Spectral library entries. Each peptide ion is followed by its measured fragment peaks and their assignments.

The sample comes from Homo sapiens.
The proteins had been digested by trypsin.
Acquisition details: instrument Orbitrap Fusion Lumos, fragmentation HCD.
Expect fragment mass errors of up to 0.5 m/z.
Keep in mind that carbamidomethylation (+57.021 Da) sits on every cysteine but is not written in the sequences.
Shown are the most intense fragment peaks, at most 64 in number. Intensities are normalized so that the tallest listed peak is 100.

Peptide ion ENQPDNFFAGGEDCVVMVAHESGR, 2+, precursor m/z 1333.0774
1. 126.1 23.1
2. 138.1 86.5
3. 139.1 11.3
4. 144.0 10.4
5. 168.1 35.3
6. 169.1 5.0
7. 175.1 4.6 = y1
8. 186.1 24.0
9. 204.1 100.0
10. 205.2 13.3
11. 210.1 7.4
12. 274.1 16.9
13. 275.2 4.4
14. 292.2 6.4
15. 310.3 6.2
16. 327.0 9.6
17. 366.1 28.1
18. 446.2 4.9
19. 448.2 6.8 = y4
20. 474.1 4.1
21. 515.3 3.9
22. 585.3 18.1 = y5
23. 586.2 5.3 = y5 isotope
24. 656.2 29.9 = y6
25. 657.3 4.0 = y6 isotope
26. 682.3 3.9
27. 755.3 10.5 = y7
28. 827.3 6.7 = b7-H2O
29. 828.3 5.5
30. 886.4 11.0 = y8
31. 892.8 4.8
32. 910.1 5.6
33. 913.3 4.2
34. 956.4 5.9
35. 958.4 5.1
36. 985.4 10.6 = y9
37. 986.2 4.4 = y9 isotope
38. 1009.6 4.5
39. 1028.2 18.2
40. 1028.9 7.5
41. 1029.8 5.9
42. 1041.7 7.3 = y19 2+
43. 1054.9 4.3
44. 1063.3 5.6 = b9
45. 1084.4 4.1 = y10
46. 1099.1 5.9 = y20 2+
47. 1120.6 5.5
48. 1139.4 4.5
49. 1147.7 15.2 = y21 2+
50. 1148.7 4.1
51. 1152.6 5.0
52. 1160.2 5.4
53. 1163.7 5.2
54. 1193.6 4.3
55. 1202.7 11.9 = y22-H2O 2+
56. 1203.4 6.7
57. 1204.7 4.6
58. 1215.1 4.4
59. 1256.3 3.9
60. 1283.8 9.8
61. 1315.8 7.1
62. 1324.6 8.1
63. 1359.6 4.2 = y12
64. 1360.5 4.0 = y12 isotope
Conf.: confident, 99%